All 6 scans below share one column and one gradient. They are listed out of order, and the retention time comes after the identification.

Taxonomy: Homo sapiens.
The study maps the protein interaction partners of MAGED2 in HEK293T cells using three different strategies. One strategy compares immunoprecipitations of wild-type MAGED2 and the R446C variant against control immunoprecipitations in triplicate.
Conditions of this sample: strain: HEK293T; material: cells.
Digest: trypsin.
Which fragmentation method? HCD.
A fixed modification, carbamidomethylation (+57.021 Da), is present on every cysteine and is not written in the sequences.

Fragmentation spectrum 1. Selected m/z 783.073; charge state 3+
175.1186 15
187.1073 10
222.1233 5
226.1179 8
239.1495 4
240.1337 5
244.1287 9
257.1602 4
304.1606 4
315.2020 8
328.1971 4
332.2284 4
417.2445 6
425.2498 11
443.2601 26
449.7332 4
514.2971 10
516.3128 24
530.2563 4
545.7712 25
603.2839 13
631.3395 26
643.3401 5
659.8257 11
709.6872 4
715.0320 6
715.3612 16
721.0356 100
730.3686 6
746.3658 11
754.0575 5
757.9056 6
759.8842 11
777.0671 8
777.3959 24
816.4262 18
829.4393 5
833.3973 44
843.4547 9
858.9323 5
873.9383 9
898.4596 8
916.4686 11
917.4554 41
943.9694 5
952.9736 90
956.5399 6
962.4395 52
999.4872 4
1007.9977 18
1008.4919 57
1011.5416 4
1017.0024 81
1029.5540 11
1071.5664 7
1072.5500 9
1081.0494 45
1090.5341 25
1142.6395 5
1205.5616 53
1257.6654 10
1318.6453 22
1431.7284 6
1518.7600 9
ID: SVKQASDLSLIDKESDDVLER
Posterior probability: 99%
Peak assignments: y1 = 175.1186, y2 = 304.1606, y3 = 417.2445, y4 = 516.3128, y5 = 631.3395, y6 = 746.3658, y7 = 833.3973, y8 = 962.4395, y9 = 1090.5341, y9^2 = 545.7712, y10 = 1205.5616, y10^2 = 603.2839, y11 = 1318.6453, y11^2 = 659.8257, y12 = 1431.7284, y13 = 1518.7600, y13^2 = 759.8842, y14^2 = 816.4262, y15^2 = 873.9383, y16^2 = 917.4554, y17^2 = 952.9736, y18^2 = 1017.0024, y19^2 = 1081.0494, y19^3 = 721.0356, y20^3 = 754.0575, b2 = 187.1073, b3 = 315.2020, b4 = 443.2601, b5 = 514.2971, b8 = 829.4393, b9 = 916.4686, b10 = 1029.5540, b11 = 1142.6395, b12 = 1257.6654, b14^2 = 757.9056, b16^2 = 858.9323, y17-18^2 = 943.9694, y18-18^2 = 1007.9977, y18-17^2 = 1008.4919, b4-18 = 425.2498, b9-18 = 898.4596, b9-18^2 = 449.7332, b10-18 = 1011.5416, parent-18^3 = 777.0671, parent-17^3 = 777.3959, DK internal = 244.1287, KQ internal = 257.1602, KQA internal = 328.1971
Recorded at 27.6 min

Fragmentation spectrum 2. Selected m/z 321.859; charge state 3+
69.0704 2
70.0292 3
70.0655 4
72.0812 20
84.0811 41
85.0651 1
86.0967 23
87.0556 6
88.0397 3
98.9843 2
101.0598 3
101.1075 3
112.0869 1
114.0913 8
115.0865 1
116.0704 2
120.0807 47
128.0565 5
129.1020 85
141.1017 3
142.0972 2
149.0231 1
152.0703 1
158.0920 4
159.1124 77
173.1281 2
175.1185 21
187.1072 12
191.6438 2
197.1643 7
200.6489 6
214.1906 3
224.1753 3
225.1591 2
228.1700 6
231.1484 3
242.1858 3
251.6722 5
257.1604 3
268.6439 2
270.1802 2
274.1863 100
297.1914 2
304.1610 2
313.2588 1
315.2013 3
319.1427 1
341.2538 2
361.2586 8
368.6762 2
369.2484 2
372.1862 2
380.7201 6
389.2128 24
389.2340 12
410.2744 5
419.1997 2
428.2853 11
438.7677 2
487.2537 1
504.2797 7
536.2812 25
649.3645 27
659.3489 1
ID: SVKIFDVR
Posterior probability: 99%
Peak assignments: y1 = 175.1185, y2 = 274.1863, y3 = 389.2128, y4 = 536.2812, y4^2 = 268.6439, y5 = 649.3645, y6^2 = 389.2340, y7^2 = 438.7677, b2 = 187.1072, b3 = 315.2013, b4 = 428.2853, y1-17 = 158.0920, y2-17 = 257.1604, y3-17 = 372.1862, y6-17^2 = 380.7201, b3-18 = 297.1914, b4-18 = 410.2744, a2 = 159.1124, KI-28 internal = 214.1906, VK internal = 228.1700, KI internal = 242.1858, VKI internal = 341.2538, KIFD internal = 504.2797, Imm-V = 72.0812, Imm-K-17 = 84.0811, Imm-L/I = 86.0967, Imm-D = 88.0397, Imm-K = 101.1075, Imm-R-17 = 112.0869, Imm-F = 120.0807
Recorded at 25.0 min

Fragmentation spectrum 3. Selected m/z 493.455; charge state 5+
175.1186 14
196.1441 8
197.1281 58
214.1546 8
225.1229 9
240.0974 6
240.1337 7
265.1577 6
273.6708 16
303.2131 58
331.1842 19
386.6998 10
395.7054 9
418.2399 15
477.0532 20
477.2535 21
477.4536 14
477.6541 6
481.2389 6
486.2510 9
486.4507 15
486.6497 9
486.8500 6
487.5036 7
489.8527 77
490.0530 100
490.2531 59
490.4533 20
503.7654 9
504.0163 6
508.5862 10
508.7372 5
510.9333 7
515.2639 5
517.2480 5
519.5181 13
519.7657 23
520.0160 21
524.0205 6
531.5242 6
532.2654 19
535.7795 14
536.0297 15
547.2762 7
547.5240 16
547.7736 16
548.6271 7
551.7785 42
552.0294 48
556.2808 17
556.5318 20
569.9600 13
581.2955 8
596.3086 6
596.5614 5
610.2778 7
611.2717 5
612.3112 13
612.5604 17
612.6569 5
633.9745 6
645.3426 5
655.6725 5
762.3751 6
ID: QIEQEKLASM[Oxidation]KKQDEDKDKR
Posterior probability: 99%
Peak assignments: y1 = 175.1186, y2 = 303.2131, y3 = 418.2399, y4^2 = 273.6708, y5^2 = 331.1842, y6^2 = 395.7054, y8^2 = 517.2480, y9^2 = 581.2955, y10^2 = 645.3426, y12^2 = 762.3751, y12^3 = 508.5862, y13^3 = 532.2654, y14^3 = 569.9600, y15^3 = 612.6569, y16^3 = 655.6725, y4-17^2 = 265.1577, y6-18^2 = 386.6998, y8-17^2 = 508.7372, b2-17 = 225.1229, b4-18 = 481.2389, b5-18 = 610.2778, b5-17 = 611.2717, a2 = 214.1546, parent-18^5 = 489.8527, parent-17^5 = 490.0530, parent-17^5 13C = 490.2531, parent-17^5 13C2 = 490.4533
Recorded at 12.8 min

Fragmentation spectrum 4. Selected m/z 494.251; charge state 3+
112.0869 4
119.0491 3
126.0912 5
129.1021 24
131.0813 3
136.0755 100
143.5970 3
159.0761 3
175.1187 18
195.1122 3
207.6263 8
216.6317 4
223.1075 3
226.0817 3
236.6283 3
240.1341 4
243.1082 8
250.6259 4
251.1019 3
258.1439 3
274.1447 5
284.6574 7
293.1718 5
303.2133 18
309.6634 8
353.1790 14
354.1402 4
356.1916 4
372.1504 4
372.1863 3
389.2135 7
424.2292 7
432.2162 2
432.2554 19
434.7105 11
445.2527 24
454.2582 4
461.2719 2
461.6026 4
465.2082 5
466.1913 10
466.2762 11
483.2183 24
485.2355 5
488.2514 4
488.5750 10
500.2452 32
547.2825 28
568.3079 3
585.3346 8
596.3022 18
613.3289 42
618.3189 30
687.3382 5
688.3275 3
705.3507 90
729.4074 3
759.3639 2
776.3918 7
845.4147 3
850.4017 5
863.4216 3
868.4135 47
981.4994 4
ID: KENQIYSADEKR
Posterior probability: 99%
Peak assignments: y1 = 175.1187, y2 = 303.2133, y3 = 432.2554, y3^2 = 216.6317, y4 = 547.2825, y4^2 = 274.1447, y5 = 618.3189, y5^2 = 309.6634, y6 = 705.3507, y6^2 = 353.1790, y7 = 868.4135, y7^2 = 434.7105, y8 = 981.4994, b2 = 258.1439, b3 = 372.1863, b4 = 500.2452, b4^2 = 250.6259, b5 = 613.3289, b6 = 776.3918, b7 = 863.4216, b7^2 = 432.2162, y2-17^2 = 143.5970, y3-18^2 = 207.6263, y6-18 = 687.3382, y6-17 = 688.3275, y7-18 = 850.4017, b2-18 = 240.1341, b4-17 = 483.2183, b5-17 = 596.3022, b6-17 = 759.3639, b7-18 = 845.4147, a5 = 585.3346, parent-18^3 = 488.2514, parent-17^3 = 488.5750, SA-28 internal = 131.0813, SA internal = 159.0761, YS-28 internal = 223.1075, NQ internal = 243.1082, YS internal = 251.1019, ENQ-18 internal = 354.1402, NQI internal = 356.1916, ENQ internal = 372.1504, ENQI internal = 485.2355, Imm-R-17 = 112.0869, Imm-Y = 136.0755
Recorded at 13.9 min

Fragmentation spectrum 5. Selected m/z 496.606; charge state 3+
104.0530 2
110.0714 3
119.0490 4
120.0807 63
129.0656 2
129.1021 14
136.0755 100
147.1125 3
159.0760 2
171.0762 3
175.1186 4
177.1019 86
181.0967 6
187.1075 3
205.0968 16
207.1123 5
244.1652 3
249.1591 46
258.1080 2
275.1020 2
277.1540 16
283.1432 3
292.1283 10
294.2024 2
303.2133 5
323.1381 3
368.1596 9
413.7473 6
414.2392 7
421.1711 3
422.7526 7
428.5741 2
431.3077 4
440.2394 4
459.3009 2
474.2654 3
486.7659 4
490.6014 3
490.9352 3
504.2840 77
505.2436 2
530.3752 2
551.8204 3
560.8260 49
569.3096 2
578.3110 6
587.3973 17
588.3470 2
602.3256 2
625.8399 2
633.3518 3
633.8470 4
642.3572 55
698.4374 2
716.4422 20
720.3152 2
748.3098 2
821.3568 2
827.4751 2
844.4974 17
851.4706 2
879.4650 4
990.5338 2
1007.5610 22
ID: GFYIYQEGVKRK
Posterior probability: 99%
Peak assignments: y1 = 147.1125, y2 = 303.2133, y3 = 431.3077, y4 = 530.3752, y5 = 587.3973, y5^2 = 294.2024, y6 = 716.4422, y7 = 844.4974, y7^2 = 422.7526, y8 = 1007.5610, y8^2 = 504.2840, y9^2 = 560.8260, y10^2 = 642.3572, y10^3 = 428.5741, b2 = 205.0968, b3 = 368.1596, y1-18 = 129.1021, y7-17 = 827.4751, y7-18^2 = 413.7473, y7-17^2 = 414.2392, y8-17 = 990.5338, y9-18^2 = 551.8204, y10-18^2 = 633.3518, y10-17^2 = 633.8470, a2 = 177.1019, parent-18^3 = 490.6014, YI-28 internal = 249.1591, QE internal = 258.1080, YI internal = 277.1540, YQ internal = 292.1283, YQE internal = 421.1711, Imm-F = 120.0807, Imm-Y = 136.0755, parent-18^3 13C = 490.9352
Recorded at 22.4 min

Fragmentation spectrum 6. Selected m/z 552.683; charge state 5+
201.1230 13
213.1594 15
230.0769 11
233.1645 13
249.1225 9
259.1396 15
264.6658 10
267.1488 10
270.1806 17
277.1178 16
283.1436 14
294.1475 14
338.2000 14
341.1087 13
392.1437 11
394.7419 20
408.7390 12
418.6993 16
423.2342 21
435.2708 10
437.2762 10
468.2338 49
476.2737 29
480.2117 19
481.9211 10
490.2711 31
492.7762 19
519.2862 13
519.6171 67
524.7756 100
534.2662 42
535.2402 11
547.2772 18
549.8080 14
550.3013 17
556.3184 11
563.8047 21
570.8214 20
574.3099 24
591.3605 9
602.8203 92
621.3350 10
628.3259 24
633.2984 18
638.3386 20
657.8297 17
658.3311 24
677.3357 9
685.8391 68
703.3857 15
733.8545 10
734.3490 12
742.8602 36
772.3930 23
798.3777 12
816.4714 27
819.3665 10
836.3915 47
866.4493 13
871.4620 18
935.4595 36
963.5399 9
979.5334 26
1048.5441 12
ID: RKDGVFLYFEDNAGVIVNNKGEM[Oxidation]K
Posterior probability: 99%
Peak assignments: y2 = 294.1475, y4 = 480.2117, y7 = 836.3915, y7^2 = 418.6993, y8 = 935.4595, y8^2 = 468.2338, y9 = 1048.5441, y9^2 = 524.7756, y10^2 = 574.3099, y11^2 = 602.8203, y12^2 = 638.3386, b5 = 556.3184, b6 = 703.3857, b7 = 816.4714, b7^2 = 408.7390, b8 = 979.5334, b8^2 = 490.2711, b9^2 = 563.8047, b10^2 = 628.3259, b11^2 = 685.8391, b12^2 = 742.8602, y2-17 = 277.1178, y7-64 = 772.3930, y7-17 = 819.3665, y8-64 = 871.4620, y9-64^2 = 492.7762, y11-64^2 = 570.8214, b12-18^2 = 733.8545, b12-17^2 = 734.3490, b14-17^2 = 798.3777, VI internal = 213.1594, DN internal = 230.0769, GVI internal = 270.1806, FED internal = 392.1437
Recorded at 30.5 min